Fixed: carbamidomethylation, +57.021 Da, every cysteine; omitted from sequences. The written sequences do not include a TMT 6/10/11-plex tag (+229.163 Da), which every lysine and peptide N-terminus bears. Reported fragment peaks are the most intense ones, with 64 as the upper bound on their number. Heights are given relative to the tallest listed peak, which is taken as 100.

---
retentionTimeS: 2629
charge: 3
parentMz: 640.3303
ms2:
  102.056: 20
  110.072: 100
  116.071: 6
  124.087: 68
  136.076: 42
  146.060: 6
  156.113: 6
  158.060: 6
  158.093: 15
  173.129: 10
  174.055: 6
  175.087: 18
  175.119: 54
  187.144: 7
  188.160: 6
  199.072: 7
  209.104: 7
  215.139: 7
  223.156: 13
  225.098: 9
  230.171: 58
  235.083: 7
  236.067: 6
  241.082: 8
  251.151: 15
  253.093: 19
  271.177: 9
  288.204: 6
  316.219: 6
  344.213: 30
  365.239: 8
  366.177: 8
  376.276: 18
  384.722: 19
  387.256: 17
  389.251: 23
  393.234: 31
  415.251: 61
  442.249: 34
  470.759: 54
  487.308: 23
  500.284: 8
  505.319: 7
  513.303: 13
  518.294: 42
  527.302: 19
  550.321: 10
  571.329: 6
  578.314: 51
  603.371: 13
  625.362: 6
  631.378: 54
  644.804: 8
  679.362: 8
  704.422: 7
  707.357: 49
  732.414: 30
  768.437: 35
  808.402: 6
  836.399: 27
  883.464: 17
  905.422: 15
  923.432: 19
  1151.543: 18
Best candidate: NAYEESLDHLETLR
Estimated confidence: firm
Mass error: +2.9 ppm; Bonds covered: 13 of 13; Protein: Myosin-8 (Myh8, P13542); Residues: 1489-1502
Annotated peaks: 102.056 (E immonium) | 110.072 (H immonium) | 136.076 (Y immonium) | 158.093 (y1-17) | 175.119 (y1) | 187.144 (int TL-28) | 215.139 (int TL) | 223.156 (int HL-28) | 225.098 (int DH-28) | 230.171 (tag ion) | 251.151 (int HL) | 253.093 (int DH) | 271.177 (y2-17) | 288.204 (y2) | 316.219 (a1) | 344.213 (b1) | 366.177 (int LDH) | 384.722 (y6^2) | 387.256 (a2) | 389.251 (y3) | 415.251 (b2) | 500.284 (y4-18) | 518.294 (y4) | 550.321 (a3) | 578.314 (b3) | 631.378 (y5) | 644.804 (b9^2) | 679.362 (a4) | 707.357 (b4) | 768.437 (y6) | 808.402 (a5) | 836.399 (b5) | 883.464 (y7) | 905.422 (b6-18) | 923.432 (b6) | 1151.543 (b8)

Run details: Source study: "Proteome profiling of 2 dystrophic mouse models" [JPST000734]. Species sampled: Mus musculus. Recorded for this sample: strain: C57BL/6 background; material: tibialis anterior muscle; health: mixed: healthy and Duchenne muscular dystrophy models; time: 80 weeks of age; multiplexed genotypes: wild type, mdx, mdx52 (3 mice each); fraction: IEF fraction 38. Proteins were cut into peptides with trypsin. MS2 spectra: HCD, acquired on Q Exactive.